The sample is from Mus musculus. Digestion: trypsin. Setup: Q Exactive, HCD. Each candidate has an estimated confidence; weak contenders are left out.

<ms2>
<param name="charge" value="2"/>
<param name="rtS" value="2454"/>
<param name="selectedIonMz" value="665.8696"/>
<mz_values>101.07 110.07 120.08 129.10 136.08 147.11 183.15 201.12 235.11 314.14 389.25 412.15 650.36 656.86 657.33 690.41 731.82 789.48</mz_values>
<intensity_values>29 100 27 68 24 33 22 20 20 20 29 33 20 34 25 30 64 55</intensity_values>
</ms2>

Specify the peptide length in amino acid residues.
Number of residues: 11.

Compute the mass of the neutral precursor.
Mass (neutral) 1329.725 Da, computed as (m/z − 1.00728) × 2.

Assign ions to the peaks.
147.11	y(1)
389.25	y(2)
690.41	y(5)
789.48	y(6)
314.14	b(3)
129.10	y(1)-H2O
412.15	b(4)-NH3
101.07	a(1)
656.86	precursor-H2O(2+)

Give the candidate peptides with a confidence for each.
QANDLVSTLK(gg)K [0.99]

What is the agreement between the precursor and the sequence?
The expected m/z is 665.8699, making the error -0.4 ppm.

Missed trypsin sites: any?
No, none.